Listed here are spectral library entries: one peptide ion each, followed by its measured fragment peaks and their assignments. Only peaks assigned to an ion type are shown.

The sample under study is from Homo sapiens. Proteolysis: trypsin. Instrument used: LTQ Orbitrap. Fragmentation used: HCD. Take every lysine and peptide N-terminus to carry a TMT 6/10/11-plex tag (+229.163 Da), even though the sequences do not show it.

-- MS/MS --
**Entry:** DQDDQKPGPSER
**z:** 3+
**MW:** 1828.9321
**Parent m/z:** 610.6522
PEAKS
1) 112.087 | 0.086 R-17 immonium
2) 155.082 | 0.089 int. PG
3) 175.119 | 0.522 y1
4) 230.171 | 1.000 tag ion
5) 345.197 | 0.239 b1
6) 445.262 | 0.074 a2
7) 473.255 | 0.111 b2
8) 488.248 | 0.073 y4
9) 555.815 | 0.076 y8-17^2
10) 564.322 | 0.246 y8^2
11) 588.284 | 0.257 b3
12) 594.817 | 0.293 b6^2
13) 621.834 | 0.126 y9^2
14) 625.295 | 0.140 y6-17
15) 642.321 | 0.443 y6
16) 703.310 | 0.460 b4
17) 743.378 | 0.090 y11^2
18) 831.369 | 0.117 b5
ID confidence: 99%

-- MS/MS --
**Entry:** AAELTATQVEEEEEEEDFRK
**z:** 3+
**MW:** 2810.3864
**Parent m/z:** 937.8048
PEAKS
1) 230.114 | 0.150 int. TQ
2) 230.171 | 1.000 tag ion
3) 241.082 | 0.100 int. EE-18
4) 259.093 | 0.122 int. EE
5) 273.213 | 0.188 a1
6) 301.208 | 0.324 b1
7) 340.227 | 0.828 y3^2
8) 344.250 | 0.113 a2
9) 372.246 | 0.269 b2
10) 376.277 | 0.325 y1
11) 397.740 | 0.094 y4^2
12) 462.262 | 0.095 y5^2
13) 473.293 | 0.111 a3
14) 501.288 | 0.658 b3
15) 586.375 | 0.092 a4
16) 591.305 | 0.115 y7^2
17) 614.372 | 0.501 b4
18) 679.446 | 0.393 y3
19) 697.411 | 0.145 b5-18
20) 715.420 | 0.418 b5
21) 768.447 | 0.107 b6-18
22) 786.457 | 0.364 b6
23) 869.492 | 0.138 b7-18
24) 887.507 | 0.204 b7
25) 932.128 | 0.119 precursor-17^3
26) 997.553 | 0.088 b8-18
27) 1015.562 | 0.184 b8
28) 1181.595 | 0.093 y7
29) 1310.639 | 0.104 y8
30) 1439.681 | 0.091 y9
31) 1697.777 | 0.120 y11
32) 1796.839 | 0.095 y12
ID confidence: 99%

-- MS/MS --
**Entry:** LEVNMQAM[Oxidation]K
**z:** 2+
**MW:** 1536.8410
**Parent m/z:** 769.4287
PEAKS
1) 230.170 | 1.000 tag ion
2) 315.260 | 0.157 a1
3) 343.254 | 0.211 b1
4) 376.276 | 0.283 y1
5) 444.303 | 0.070 a2
6) 459.314 | 0.132 y2-64
7) 472.297 | 0.385 b2
8) 530.350 | 0.145 y3-64
9) 543.372 | 0.088 a3
10) 571.366 | 0.134 b3
11) 657.415 | 0.043 a4
12) 658.411 | 0.080 y4-64
13) 685.409 | 0.234 b4
14) 737.430 | 0.622 precursor-64^2
15) 788.455 | 0.046 a5
16) 789.453 | 0.083 y5-64
17) 816.449 | 0.129 b5
18) 903.493 | 0.107 y6-64
19) 916.508 | 0.048 a6
20) 944.510 | 0.159 b6
21) 1002.563 | 0.079 y7-64
22) 1015.545 | 0.116 b7
23) 1131.606 | 0.076 y8-64
ID confidence: 99%